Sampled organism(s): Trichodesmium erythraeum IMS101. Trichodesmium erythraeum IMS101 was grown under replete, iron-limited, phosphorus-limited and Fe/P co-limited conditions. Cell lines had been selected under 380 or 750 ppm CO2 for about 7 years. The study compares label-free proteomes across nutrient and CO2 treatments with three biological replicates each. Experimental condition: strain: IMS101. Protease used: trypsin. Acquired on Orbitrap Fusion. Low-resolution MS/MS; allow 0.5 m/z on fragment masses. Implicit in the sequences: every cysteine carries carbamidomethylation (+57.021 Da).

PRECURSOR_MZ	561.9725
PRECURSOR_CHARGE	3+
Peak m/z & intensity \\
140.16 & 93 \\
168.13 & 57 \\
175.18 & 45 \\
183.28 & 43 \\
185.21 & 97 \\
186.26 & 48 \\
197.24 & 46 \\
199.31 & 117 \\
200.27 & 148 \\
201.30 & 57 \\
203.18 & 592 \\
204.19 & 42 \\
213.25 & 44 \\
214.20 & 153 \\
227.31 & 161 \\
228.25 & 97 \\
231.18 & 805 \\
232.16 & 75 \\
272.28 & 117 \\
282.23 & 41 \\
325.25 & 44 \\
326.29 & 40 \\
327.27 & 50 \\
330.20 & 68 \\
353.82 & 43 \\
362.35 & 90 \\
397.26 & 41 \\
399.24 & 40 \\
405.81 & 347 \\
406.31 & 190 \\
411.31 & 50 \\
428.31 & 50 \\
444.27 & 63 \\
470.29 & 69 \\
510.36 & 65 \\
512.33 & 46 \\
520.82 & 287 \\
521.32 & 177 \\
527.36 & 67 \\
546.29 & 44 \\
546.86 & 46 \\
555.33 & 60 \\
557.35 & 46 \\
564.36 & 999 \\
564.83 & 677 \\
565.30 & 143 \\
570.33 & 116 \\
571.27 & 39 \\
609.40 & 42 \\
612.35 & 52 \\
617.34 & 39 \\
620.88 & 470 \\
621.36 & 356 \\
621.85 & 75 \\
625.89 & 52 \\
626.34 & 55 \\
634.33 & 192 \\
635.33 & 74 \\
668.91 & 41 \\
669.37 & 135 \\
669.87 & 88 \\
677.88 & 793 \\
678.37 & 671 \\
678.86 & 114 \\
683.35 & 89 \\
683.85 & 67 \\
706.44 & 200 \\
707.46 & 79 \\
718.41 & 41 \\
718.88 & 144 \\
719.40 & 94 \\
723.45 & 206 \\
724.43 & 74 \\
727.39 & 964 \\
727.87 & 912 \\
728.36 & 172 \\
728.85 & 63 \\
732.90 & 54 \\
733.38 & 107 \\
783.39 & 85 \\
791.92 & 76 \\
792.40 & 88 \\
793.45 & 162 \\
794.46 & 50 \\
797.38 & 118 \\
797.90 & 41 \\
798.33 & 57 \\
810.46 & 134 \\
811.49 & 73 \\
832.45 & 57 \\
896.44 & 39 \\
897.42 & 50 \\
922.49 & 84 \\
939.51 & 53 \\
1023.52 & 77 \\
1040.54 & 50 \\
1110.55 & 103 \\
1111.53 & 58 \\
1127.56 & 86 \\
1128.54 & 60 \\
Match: TEVNLSTESPVVRPR
Match probability: 99%
Modifications: none; Chemical formula: C71H122N22O25; Theoretical neutral mass: 1682.8951 Da; Mass error: +0.3 ppm; Cleavages seen: 12 of 14; Protein: Delta-aminolevulinic acid dehydratase (Tery_4608, Q10VZ2); Residues: 2-16; Protein's organism: Trichodesmium erythraeum
What each peak is: y1 (175.18), y2 (272.28), y3 (428.31), y4 (527.36), y6 (723.45), y6^2 (362.35), y7 (810.46), y7^2 (405.81), y8 (939.51), y8^2 (470.29), y10 (1127.56), y10^2 (564.36), y11^2 (620.88), y12^2 (677.88), y13^2 (727.39), y14^2 (791.92), b2 (231.18), b3 (330.20), b4 (444.27), b5 (557.35), y4-NH3 (510.36), y5-NH3 (609.40), y6-NH3 (706.44), y7-NH3 (793.45), y8-NH3 (922.49), y10-NH3 (1110.55), b11-H2O^2 (570.33), a2 (203.18), y9^2 or b10-H2O^2 (520.82), y6-NH3 iso1 (707.46), y6 iso1 (724.43), y7-NH3 iso1 (794.46), y7 iso1 (811.49), y10-NH3 iso1 (1111.53), y10 iso1 (1128.54)